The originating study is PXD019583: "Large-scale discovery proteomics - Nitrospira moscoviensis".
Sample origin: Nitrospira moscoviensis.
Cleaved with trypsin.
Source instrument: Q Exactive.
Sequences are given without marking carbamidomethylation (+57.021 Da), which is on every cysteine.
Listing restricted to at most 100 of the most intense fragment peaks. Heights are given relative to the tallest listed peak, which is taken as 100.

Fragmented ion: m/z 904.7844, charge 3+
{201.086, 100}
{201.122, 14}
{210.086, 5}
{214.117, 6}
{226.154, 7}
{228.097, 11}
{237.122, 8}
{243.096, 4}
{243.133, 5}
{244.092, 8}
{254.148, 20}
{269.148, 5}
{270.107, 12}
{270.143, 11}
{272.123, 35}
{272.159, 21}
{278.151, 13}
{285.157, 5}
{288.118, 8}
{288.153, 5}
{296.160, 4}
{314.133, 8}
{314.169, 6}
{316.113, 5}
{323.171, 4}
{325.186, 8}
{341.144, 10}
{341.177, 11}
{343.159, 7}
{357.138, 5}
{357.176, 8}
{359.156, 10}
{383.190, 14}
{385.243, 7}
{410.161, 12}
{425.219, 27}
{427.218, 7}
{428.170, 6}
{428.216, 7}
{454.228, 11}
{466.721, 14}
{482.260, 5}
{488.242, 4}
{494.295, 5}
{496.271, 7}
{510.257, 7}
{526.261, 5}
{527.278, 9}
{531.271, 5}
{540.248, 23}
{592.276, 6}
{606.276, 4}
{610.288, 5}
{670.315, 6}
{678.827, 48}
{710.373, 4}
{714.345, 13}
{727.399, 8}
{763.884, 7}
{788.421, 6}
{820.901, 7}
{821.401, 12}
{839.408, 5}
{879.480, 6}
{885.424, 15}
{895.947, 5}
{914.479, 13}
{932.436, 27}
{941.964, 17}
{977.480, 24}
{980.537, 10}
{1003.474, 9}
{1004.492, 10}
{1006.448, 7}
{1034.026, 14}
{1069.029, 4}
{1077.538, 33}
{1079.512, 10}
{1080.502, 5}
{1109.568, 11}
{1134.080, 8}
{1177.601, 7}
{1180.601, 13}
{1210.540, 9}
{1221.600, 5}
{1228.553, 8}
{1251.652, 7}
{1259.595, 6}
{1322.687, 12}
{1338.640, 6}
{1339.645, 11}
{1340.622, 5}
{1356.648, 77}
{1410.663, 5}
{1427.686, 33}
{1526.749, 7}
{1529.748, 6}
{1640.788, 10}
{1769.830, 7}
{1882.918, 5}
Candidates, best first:
1) AEASSISLALENVAPPRPMTHDFMK (0.99)
Chemical formula: C118H190N32O37S2
Calculated mass: 2711.3411 Da
Precursor error: -3.6 ppm
Explained intensity: 64%
Bonds covered: 18 of 24
Taxon: Nitrospira moscoviensis
Order taken from the database: A1-E2, P16-R17, P18-H21, M24-K25
Annotated peaks:
278.151: y2
425.219: y3
540.248: y4
1006.448: y8
1259.595: y10
1356.648: y11
678.827: y11++
1427.686: y12
714.345: y12++
1526.749: y13
763.884: y13++
1640.788: y14
820.901: y14++
1769.830: y15
885.424: y15++
1882.918: y16
941.964: y16++
977.480: y17++
1034.026: y18++
1077.538: y19++
1134.080: y20++
1177.601: y21++
201.086: b2
272.123: b3
359.156: b4
1338.640: y11-H2O
670.315: y11-NH3++
1410.663: y12-NH3
1069.029: y19-NH3++
341.144: b4-H2O
428.170: b5-H2O
201.122: internal SI
214.117: internal NV
243.133: internal LE
244.092: internal EN
254.148: internal SLA-H2O
270.107: internal EAS-H2O
270.143: internal SSI-H2O
272.159: internal SLA
285.157: internal NVA
288.118: internal EAS
288.153: internal SSI
296.160: internal ALE-H2O
314.169: internal ALE
343.159: internal ENV
357.176: internal LEN
385.243: internal ISLA
821.401: y14++ isotope